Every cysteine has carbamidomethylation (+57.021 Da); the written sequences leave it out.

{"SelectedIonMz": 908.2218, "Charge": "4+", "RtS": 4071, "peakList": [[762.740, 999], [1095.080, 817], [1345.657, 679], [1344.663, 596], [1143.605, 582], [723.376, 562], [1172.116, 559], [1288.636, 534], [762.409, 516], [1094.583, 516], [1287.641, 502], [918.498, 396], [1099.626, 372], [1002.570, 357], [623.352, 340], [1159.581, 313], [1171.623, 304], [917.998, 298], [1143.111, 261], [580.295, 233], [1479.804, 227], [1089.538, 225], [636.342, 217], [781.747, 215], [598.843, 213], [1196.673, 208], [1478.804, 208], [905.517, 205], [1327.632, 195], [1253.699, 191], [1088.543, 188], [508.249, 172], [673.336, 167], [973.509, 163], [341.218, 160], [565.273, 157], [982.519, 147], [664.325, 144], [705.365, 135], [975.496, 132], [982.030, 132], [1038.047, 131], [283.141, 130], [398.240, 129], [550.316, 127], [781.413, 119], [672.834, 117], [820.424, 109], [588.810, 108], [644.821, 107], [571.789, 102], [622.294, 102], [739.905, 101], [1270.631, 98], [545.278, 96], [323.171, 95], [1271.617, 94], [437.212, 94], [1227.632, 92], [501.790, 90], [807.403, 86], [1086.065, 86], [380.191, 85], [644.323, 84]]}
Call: KPQGPQSPPGNAQGPPQQGGNKPQGPPPPGKPQGPPK selected as M+1 (likely, 65%); else KPQGPQSPPGNAQGPPQ[+0.9840]QGGNKPQGPPPPGKPQGPPK (unlikely, 5%); else KPQGPQSPPGNAQGPPQQ[+0.9840]GGNKPQGPPPPGKPQGPPK (unlikely, 5%); else KPQGPQSPPGNAQGPPQQGGN[+0.9840]KPQGPPPPGKPQGPPK (unlikely, 5%)
Protein match: Uncharacterized protein (LOC695018, A0A5F8A3D5)
Location: 46-82
Protein's organism: Macaca mulatta
Peak labels under the best match:
  283.141 internal-PQG
  323.171 internal-PPQ
  341.218 y3
  380.191 internal-PQGP
  398.240 y4
  437.212 internal-PPGNA
  501.790 y10++
  508.249 internal-PQGPQ
  550.316 y11++
  565.273 internal-PPGNAQ
  571.789 b12-NH3++
  580.295 b12++
  598.843 y12++
  623.352 y6
  636.342 b6
  644.323 b13++
  644.821 b13++ iso1
  664.325 b14-NH3++
  672.834 b14++
  673.336 b14++ iso1
  705.365 b7-H2O
  723.376 b7
  739.905 y15++
  762.409 y23+++
  762.740 y23+++ iso1
  781.413 y24+++
  781.747 y24+++ iso1
  820.424 b8
  905.517 y9
  917.998 y19++
  918.498 y19++ iso1
  973.509 y20-NH3++
  982.030 y20++
  1002.570 y10
  1086.065 y22-NH3++
  1088.543 b11
  1089.538 b11 iso1
  1094.583 y22++
  1095.080 y22++ iso1
  1099.626 y11
  1143.111 y23++
  1143.605 y23++ iso1
  1159.581 b12
  1171.623 y24++
  1172.116 y24++ iso1
  1196.673 y12
  1253.699 y13
  1270.631 b13-NH3
  1287.641 b13
  1288.636 b13 iso1
  1327.632 b14-NH3
  1344.663 b14
  1345.657 b14 iso1
  1478.804 y15
  1479.804 y15 iso1

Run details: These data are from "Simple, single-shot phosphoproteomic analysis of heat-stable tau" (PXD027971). Organisms in this study: Macaca mulatta and Rattus norvegicus. Sample details: material: dorsolateral prefrontal cortex; time: 19.5 years of age; age group: aged, low tau phosphorylation; extract: heat-stable fraction, TiO2 phosphopeptide enrichment. The protease here was trypsin. Which instrument? Q Exactive.